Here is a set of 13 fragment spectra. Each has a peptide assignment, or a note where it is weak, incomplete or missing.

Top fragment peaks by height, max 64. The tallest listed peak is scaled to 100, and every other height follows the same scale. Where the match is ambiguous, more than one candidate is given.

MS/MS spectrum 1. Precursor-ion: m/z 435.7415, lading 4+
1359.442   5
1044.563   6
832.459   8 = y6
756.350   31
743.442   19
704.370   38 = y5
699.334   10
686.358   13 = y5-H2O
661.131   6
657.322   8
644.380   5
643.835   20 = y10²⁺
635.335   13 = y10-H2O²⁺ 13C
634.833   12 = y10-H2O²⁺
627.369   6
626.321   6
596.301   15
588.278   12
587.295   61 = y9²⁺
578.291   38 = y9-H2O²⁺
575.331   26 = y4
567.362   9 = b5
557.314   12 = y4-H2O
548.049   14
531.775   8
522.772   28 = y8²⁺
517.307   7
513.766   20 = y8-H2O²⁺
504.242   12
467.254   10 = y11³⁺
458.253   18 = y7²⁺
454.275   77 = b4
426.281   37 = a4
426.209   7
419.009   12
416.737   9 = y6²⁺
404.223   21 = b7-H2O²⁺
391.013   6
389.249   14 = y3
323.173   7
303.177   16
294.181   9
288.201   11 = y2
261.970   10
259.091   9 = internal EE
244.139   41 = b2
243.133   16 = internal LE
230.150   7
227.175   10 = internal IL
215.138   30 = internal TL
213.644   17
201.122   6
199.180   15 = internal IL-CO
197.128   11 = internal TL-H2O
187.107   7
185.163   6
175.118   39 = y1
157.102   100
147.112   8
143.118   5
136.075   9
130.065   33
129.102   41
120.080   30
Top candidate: RSPILEET[Dehydrated]KEWTLR - tentative; alternatively RSPILEE[Dehydrated]TKEWTLR - doubtful; alternatively RSPILE[Dehydrated]ETKEWTLR - doubtful

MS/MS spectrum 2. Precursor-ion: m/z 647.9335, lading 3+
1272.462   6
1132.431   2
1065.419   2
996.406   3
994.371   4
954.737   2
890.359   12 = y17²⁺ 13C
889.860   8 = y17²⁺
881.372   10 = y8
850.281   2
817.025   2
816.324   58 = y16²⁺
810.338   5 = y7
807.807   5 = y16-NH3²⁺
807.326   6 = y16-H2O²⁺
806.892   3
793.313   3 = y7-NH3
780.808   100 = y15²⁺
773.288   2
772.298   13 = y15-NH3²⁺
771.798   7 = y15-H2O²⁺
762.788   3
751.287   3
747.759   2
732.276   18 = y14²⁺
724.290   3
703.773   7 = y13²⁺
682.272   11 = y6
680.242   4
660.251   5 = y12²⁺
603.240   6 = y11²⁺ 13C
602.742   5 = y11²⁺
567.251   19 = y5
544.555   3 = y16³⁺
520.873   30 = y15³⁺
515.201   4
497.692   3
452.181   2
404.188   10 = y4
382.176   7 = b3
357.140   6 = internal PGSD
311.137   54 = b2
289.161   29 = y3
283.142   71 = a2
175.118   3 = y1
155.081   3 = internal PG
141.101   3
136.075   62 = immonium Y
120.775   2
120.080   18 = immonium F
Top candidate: YFAPGSDVSDAQDYDGGR with a sodium ion in place of a proton (+21.982 Da); the site is not settled - fairly confident

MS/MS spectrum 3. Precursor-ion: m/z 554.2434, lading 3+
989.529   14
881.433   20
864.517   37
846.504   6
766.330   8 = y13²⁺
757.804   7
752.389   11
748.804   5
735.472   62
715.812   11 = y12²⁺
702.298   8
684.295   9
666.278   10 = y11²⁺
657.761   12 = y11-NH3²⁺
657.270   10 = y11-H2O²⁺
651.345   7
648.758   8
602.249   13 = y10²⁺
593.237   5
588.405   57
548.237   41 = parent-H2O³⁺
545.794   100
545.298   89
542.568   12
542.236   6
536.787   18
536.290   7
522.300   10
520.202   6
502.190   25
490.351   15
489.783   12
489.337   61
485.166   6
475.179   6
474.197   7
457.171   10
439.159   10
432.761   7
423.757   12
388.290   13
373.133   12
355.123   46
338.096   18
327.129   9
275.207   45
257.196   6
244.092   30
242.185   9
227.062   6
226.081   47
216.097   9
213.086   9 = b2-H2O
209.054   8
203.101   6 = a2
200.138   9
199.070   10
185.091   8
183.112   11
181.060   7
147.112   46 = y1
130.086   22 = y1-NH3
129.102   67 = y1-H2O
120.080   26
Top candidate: ETVQSESNQIC[Carbamidomethyl]LSK, carrying a calcium ion in place of two protons (+37.947 Da) at an undetermined site - tentative

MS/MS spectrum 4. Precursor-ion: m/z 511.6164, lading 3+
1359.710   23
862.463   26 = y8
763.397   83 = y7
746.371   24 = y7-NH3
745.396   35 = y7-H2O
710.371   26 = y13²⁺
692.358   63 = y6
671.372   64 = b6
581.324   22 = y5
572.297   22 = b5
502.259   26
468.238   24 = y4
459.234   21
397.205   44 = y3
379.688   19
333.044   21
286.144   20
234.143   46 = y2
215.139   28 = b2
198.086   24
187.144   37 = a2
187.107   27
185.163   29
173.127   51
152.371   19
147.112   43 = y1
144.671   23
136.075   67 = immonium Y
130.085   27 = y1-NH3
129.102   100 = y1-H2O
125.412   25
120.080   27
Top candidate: ITNKDVVAQ[Ammonia-loss]LAYSK - leaning

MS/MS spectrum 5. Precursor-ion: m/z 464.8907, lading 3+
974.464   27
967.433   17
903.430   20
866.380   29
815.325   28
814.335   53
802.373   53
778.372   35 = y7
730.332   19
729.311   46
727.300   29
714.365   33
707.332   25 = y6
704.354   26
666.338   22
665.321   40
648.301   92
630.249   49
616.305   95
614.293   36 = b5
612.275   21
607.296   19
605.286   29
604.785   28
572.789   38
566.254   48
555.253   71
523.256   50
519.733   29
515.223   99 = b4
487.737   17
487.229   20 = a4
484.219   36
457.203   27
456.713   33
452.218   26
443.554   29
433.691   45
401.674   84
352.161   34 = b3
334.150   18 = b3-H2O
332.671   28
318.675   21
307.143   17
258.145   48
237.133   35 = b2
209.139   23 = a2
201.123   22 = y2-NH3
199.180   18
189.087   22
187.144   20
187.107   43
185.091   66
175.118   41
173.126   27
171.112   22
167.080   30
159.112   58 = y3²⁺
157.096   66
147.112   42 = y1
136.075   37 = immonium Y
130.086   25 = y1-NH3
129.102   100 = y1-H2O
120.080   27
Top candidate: HVDYVADQM[Oxidation]VAK isolated at M+1 - fairly confident

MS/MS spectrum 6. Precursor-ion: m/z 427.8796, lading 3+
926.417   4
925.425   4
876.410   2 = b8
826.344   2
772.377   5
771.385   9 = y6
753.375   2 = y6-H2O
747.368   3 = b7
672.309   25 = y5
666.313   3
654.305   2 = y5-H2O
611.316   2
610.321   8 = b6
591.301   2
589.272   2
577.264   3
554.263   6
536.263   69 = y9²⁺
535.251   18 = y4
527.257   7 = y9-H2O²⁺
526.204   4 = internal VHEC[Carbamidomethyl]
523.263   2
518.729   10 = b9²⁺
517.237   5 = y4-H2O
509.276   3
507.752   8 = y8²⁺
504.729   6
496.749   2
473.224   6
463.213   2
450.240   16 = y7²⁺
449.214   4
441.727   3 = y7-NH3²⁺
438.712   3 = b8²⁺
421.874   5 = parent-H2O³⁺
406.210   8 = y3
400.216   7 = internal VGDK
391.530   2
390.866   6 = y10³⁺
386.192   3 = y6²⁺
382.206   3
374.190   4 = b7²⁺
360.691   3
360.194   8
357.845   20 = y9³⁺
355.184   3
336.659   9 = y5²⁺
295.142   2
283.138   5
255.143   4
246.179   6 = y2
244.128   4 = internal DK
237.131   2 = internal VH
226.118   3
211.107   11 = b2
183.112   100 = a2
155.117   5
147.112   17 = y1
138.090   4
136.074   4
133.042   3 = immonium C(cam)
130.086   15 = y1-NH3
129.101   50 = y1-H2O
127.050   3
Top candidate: [Glu->pyro-Glu]-EVGDKVHEC[Carbamidomethyl]VK - leaning

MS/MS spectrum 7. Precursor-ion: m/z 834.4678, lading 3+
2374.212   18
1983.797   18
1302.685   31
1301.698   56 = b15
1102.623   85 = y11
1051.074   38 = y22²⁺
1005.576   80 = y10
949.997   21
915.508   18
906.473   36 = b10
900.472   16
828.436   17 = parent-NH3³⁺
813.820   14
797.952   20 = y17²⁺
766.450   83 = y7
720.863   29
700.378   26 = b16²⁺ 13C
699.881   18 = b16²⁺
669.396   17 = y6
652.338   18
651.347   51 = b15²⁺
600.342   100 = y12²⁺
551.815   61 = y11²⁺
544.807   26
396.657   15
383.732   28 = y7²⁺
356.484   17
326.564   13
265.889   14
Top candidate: AGTGLGSKPHPLAGGPPPAAPPVVAQR isolated at M+1 - fairly confident

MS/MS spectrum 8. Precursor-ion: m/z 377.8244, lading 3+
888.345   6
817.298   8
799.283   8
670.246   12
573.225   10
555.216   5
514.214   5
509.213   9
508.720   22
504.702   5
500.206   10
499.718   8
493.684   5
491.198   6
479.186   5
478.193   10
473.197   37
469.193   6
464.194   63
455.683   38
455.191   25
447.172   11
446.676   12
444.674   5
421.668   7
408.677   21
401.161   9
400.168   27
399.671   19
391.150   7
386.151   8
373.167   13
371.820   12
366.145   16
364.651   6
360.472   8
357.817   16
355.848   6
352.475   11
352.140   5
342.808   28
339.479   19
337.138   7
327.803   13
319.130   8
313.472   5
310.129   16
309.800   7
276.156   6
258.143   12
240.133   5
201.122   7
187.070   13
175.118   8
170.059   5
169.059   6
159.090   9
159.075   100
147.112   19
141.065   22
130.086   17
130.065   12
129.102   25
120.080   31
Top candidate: no peptide assigned

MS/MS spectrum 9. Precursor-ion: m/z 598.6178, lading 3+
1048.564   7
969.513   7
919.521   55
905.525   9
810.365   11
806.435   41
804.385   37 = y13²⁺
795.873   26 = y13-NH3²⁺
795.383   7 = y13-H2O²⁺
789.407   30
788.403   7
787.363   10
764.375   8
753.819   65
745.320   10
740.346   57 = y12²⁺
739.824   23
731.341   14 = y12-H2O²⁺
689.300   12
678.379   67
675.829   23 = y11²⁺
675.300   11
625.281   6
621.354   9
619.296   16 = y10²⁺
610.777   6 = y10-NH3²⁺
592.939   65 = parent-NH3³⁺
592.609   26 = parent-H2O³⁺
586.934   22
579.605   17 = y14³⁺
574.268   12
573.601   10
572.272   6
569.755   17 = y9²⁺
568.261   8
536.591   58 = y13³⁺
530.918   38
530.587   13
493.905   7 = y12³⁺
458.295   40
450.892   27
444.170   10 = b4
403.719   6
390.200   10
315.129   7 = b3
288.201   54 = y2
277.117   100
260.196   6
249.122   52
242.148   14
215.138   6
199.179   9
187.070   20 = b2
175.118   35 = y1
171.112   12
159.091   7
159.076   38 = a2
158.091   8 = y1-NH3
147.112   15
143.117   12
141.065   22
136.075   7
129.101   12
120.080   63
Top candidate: GEQEIVAQLQNEEIR plus a calcium ion in place of two protons (+37.947 Da), site not determined - fairly confident

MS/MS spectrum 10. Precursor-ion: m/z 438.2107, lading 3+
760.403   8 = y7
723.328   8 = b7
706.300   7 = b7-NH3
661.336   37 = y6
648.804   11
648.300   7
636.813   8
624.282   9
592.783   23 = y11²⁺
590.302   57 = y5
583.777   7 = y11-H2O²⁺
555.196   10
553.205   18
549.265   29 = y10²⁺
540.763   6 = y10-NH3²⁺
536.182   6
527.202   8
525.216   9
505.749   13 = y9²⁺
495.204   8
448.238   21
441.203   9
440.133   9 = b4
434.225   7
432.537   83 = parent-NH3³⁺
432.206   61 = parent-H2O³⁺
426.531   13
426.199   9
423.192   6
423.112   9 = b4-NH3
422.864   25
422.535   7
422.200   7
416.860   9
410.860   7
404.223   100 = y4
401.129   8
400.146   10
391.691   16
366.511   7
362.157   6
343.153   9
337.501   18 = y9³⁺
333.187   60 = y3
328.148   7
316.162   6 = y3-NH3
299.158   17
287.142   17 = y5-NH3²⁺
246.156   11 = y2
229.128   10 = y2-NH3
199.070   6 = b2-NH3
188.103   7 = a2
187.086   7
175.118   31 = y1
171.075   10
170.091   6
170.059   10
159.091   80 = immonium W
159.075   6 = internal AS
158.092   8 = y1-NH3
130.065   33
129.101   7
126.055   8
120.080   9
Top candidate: QSSDIVAWASAR with a sodium ion in place of a proton (+21.982 Da) (unlocalised) - fairly confident

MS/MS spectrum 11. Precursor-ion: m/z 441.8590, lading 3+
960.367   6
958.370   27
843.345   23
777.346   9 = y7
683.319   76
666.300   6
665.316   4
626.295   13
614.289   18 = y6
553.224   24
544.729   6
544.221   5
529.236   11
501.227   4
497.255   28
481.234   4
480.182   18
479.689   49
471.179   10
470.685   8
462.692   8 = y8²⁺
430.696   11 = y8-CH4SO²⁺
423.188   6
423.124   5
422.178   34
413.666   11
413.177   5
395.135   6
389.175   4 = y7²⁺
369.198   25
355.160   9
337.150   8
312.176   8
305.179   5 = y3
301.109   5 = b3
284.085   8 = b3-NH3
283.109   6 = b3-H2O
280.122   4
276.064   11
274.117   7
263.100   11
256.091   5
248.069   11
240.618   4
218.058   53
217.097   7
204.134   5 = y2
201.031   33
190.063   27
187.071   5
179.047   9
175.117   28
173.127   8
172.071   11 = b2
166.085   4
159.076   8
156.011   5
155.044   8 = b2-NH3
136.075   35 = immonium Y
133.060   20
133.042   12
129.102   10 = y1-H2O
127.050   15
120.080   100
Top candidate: GNEVM[Oxidation]YN[Deamidated]GHTGK - leaning

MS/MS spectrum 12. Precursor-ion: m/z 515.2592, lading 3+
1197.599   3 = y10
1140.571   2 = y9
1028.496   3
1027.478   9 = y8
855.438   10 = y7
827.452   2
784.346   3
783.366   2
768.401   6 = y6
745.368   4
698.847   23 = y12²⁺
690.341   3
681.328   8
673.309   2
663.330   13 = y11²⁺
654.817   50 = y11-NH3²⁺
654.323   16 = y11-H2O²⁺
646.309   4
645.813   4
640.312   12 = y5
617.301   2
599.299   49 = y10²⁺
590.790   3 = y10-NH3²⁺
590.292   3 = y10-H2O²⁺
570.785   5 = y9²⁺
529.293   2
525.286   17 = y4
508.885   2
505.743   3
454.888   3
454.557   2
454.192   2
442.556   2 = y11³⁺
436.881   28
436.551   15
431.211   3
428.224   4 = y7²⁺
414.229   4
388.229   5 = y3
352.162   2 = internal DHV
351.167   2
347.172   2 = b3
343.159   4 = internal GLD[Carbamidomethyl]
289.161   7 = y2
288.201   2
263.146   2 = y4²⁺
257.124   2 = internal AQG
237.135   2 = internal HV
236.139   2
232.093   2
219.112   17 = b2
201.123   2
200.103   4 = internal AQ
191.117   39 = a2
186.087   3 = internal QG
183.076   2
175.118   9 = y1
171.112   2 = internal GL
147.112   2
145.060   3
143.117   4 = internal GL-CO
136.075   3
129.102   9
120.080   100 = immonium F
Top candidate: FAQGLD[Carbamidomethyl]SKDHVNR - fairly confident

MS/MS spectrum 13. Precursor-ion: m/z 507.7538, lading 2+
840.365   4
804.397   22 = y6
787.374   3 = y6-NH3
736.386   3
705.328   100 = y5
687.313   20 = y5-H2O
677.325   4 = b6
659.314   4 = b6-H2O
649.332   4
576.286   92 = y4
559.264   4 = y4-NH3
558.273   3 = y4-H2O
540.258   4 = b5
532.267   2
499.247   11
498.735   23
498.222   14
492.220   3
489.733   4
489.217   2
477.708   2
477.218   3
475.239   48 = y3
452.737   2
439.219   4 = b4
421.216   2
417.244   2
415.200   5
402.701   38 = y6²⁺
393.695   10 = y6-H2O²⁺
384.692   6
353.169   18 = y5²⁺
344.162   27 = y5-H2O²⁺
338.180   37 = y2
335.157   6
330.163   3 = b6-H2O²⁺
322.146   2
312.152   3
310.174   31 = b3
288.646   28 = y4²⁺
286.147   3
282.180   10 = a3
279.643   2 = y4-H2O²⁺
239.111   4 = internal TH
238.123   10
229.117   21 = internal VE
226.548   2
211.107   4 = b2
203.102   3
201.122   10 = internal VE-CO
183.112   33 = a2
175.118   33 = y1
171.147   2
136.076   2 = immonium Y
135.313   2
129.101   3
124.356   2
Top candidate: [Glu->pyro-Glu]-EVVETHYR - leaning

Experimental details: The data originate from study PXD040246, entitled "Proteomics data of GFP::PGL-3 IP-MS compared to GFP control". Origin (species): Caenorhabditis elegans. Peptides were produced with trypsin as the protease. Instrument and fragmentation method: Orbitrap Exploris 480, HCD.